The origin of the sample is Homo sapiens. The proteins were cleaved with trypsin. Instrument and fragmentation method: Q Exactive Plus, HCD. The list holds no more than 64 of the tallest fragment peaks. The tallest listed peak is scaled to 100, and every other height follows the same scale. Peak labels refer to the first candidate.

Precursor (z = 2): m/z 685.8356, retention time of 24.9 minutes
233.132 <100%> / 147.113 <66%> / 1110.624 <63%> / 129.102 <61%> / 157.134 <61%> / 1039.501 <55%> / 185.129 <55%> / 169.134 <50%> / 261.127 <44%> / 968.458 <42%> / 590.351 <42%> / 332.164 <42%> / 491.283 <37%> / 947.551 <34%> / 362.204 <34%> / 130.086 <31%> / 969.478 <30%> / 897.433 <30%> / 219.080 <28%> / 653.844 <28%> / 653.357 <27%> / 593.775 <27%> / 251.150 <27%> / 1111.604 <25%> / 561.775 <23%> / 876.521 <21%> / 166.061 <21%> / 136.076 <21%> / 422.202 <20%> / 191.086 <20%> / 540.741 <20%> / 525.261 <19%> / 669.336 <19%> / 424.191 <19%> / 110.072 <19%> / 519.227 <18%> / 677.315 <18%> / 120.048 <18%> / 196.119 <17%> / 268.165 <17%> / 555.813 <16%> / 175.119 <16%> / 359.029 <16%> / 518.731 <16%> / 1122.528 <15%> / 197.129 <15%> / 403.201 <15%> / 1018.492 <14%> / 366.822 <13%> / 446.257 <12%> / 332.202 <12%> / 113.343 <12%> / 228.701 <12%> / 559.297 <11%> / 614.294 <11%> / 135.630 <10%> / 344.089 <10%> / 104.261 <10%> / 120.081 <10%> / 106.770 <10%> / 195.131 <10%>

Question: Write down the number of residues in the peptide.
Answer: Its length is 12 residues.

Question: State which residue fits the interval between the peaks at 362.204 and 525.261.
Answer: gap=163.057; residue=tyrosine (Y); residue mass=163.063

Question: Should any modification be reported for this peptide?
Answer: Yes (oxidation on M3).

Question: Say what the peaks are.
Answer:
147.113 → y1+ +K
362.204 → y3+ +SQ
525.261 → y4+ +Y
653.357 → y5+ +K
897.433 → y7+ +ED
1039.501 → y9+ +AA
593.775 → y10++ +M(ox)
185.129 → b2+ +AL
332.164 → b3+ +M(ox)
403.201 → b4+ +A
129.102 → y1-H2O+
130.086 → y1-NH3+
561.775 → y10-CH4SO++
268.165 → b3-CH4SO+
157.134 → a2+
677.315 → prec-NH3++
136.076 → immonium Y

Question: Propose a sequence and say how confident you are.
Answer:
1) ALM(ox)AAEDKYSQK (confidence 99%)

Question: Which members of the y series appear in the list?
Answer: y1, y3, y4, y5, y7, y9 and y10.

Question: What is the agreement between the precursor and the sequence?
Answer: Calc. m/z 685.8347, error +1.4 ppm.

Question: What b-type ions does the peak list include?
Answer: b2, b3 and b4.

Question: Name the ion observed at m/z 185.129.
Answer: The peak at m/z 185.129 belongs to b2+, i.e. the first 2 residues (AL), charge 1+.